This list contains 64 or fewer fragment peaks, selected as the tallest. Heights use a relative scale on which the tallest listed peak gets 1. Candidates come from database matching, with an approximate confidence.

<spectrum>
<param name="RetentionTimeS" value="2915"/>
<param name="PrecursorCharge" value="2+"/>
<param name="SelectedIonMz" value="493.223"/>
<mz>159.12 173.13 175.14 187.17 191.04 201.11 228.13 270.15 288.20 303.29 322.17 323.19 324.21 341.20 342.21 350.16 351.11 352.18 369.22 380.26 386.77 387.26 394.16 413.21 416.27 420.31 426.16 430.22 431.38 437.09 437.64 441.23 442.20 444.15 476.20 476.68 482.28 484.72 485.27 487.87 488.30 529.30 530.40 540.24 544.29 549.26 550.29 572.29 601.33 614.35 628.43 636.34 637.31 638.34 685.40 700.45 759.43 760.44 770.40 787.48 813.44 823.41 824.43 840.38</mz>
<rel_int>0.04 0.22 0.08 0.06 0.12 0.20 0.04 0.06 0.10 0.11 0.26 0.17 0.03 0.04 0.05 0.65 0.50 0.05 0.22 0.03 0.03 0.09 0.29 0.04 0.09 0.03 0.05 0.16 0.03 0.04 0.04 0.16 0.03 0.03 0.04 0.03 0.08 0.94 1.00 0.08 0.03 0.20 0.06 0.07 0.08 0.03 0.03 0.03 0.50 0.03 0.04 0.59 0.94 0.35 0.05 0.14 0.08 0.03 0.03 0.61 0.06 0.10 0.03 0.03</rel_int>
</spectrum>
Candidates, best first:
  YWSEAMAK 90%
Modified residues: none
Chemical formula: C45H64N10O13S
Intensity explained: 39%
Bonds covered: 4 of 7
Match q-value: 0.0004
Interpreted peaks:
159.12 imm W
201.11 y2-NH3
322.17 a2
350.16 b2
420.31 y4
437.09 b3
484.72 precursor-H2O++
549.26 y5
636.34 y6
637.31 b5
638.34 b5 isotope

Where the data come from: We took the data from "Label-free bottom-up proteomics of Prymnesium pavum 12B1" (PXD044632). The sample is from Prymnesium parvum. Enzyme used for proteolysis: trypsin. Recorded with CID fragmentation (instrument: Orbitrap Fusion). MS2 resolution: low (0.5 m/z tolerance).